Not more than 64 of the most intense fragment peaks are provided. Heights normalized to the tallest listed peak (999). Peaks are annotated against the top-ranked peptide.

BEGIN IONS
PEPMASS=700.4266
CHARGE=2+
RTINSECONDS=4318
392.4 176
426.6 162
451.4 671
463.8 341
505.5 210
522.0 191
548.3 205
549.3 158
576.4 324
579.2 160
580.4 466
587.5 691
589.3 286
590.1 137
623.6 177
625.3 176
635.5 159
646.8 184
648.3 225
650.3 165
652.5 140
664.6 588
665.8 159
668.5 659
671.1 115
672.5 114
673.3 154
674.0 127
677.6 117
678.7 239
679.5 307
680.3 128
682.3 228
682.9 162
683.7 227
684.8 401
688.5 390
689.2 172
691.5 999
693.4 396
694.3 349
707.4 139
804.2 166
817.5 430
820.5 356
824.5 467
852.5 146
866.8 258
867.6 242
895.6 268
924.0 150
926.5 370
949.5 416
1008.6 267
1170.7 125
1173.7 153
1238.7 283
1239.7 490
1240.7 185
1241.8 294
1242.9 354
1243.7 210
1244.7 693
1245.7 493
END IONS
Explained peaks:
392.4,b1
451.4,y1
576.4,b3
580.4,y2
691.5,parent-18(2+)
693.4,y3
707.4,b4
820.5,b5
824.5,y4
895.6,y5
949.5,b6
1008.6,y6
Hits:
  (+304.21)-SLAMLEK(+304.21) - 99%
PTMs: a TMTpro tag on the N-terminus and a TMTpro tag on K7
Elemental formula: C50[13C]14H112N10[15N]4O17S
Monoisotopic mass: 1398.8402 Da
Matched intensity: 27%
Bonds covered: 6 of 6
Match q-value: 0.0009
Protein's organism: Homo sapiens
Precursor neutral mass: 1398.839 Da
Order not shown by the fragments: none

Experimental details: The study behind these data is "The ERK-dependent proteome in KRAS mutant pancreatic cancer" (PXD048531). The sample originates from Homo sapiens. Conditions of this sample: material: cultured cells; health: pancreatic ductal adenocarcinoma (KRAS mutant); extract: total peptides (global proteome); multiplexed conditions: SCH772984 1 uM vs vehicle (DMSO), 1 h and 24 h; fraction: 16. The proteins underwent trypsin digestion. Instrument: Orbitrap Fusion Lumos; fragmentation: CID. Low-resolution MS/MS; allow 0.5 m/z on fragment masses.